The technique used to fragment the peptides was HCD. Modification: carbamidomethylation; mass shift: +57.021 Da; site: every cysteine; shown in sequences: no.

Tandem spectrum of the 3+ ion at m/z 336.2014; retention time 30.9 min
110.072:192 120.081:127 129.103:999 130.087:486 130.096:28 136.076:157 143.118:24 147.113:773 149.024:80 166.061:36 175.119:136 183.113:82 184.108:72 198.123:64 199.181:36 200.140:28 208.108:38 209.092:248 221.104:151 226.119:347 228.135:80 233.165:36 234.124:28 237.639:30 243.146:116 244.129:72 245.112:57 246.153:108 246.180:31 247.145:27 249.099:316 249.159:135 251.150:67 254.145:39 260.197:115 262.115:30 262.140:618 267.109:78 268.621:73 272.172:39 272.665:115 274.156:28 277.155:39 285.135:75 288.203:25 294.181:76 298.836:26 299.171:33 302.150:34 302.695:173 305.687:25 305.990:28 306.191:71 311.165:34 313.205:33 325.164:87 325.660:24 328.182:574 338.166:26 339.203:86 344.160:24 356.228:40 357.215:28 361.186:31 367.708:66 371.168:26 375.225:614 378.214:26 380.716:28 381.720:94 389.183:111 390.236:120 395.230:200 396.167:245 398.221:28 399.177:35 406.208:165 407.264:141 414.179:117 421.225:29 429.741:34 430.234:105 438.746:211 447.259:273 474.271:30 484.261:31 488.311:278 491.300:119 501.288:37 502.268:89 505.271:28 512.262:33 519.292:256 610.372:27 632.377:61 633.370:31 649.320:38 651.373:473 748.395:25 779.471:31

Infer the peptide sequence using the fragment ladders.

The precursor's neutral mass is 1005.582 Da, given m/z 336.2014 and charge 3+.

With water plus a proton (19.018) as the starting point, the y ladder from the C-terminus reads:
y1 147.113: +128.095 = K
y2 262.140: +115.027 = D
y3 375.225: +113.085 = L/I
y4 488.311: +113.086 = L/I
y5 651.373: +163.062 = Y
y6 779.471: +128.098 = K
Delta (MH+ - last y): 227.12 = a gap consistent with A + R, or L/I + N, or Q + V

b series read N-terminus first; origin at a proton (1.007):
b2 228.135: +227.128 = a gap consistent with A + R, or L/I + N, or Q + V
b3 356.228: +128.093 = K
b4 519.292: +163.064 = Y
b5 632.377: +113.085 = L/I
Last b ion to MH+ minus water: 356.20 = a gap of unknown composition

Together the steps give (227.128 Da)KYLLDK, with each open stretch written as its mass. Mass does not tell L from I, so L stands for either.

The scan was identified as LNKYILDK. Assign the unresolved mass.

227.128 Da is LN, whose residues add up to 227.127.
Calculated mass 1005.586 Da; observed 1005.582 Da.

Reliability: 0.99
Peaks accounted for: 129.10 y1-H2O, 130.09 y1-NH3, 136.08 Imm-Y, 147.11 y1, 200.14 a2, 228.14 b2, 243.15 int(NK), 244.13 y2-H2O, 245.11 y2-NH3, 249.16 int(YI-CO), 262.14 y2, 277.16 int(YI), 339.20 b3-NH3, 356.23 b3, 357.22 y3-H2O, 375.23 y3, 381.72 y6-NH3²⁺, 390.24 y6²⁺, 406.21 int(NKY), 438.75 y7-NH3²⁺, 447.26 y7²⁺, 488.31 y4, 491.30 a4, 501.29 b4-H2O, 502.27 b4-NH3, 519.29 b4, 632.38 b5, 651.37 y5, 779.47 y6